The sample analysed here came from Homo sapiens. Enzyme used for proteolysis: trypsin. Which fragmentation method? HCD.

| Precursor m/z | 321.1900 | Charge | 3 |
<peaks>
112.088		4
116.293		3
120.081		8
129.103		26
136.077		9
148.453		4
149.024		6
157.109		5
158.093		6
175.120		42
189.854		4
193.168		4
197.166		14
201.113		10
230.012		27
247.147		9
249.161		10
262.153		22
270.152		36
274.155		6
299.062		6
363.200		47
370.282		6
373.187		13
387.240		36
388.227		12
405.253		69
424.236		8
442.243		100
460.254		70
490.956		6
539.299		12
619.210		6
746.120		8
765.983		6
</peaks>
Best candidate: KYLPPTSR (0.99)
PTMs: none
Calculated monoisotopic mass: 960.5393 Da
Intensity explained: 72%
Cleavages seen: 5 of 7
Source protein: Gamma-parvin (PARVG, Q9HBI0)
Protein positions: 31-38
Protein's organism: Homo sapiens
Peak labels: 175.120 [y1] | 262.153 [y2] | 363.200 [y3] | 460.254 [y4] | 405.253 [b3] | 157.109 [y1-18] | 158.093 [y1-17] | 442.243 [y4-18] | 539.299 [y5-18] | 270.152 [y5-18(2+)] | 274.155 [b2-18] | 387.240 [b3-18] | 388.227 [b3-17] | 112.088 [R-17 immonium] | 136.077 [Y immonium]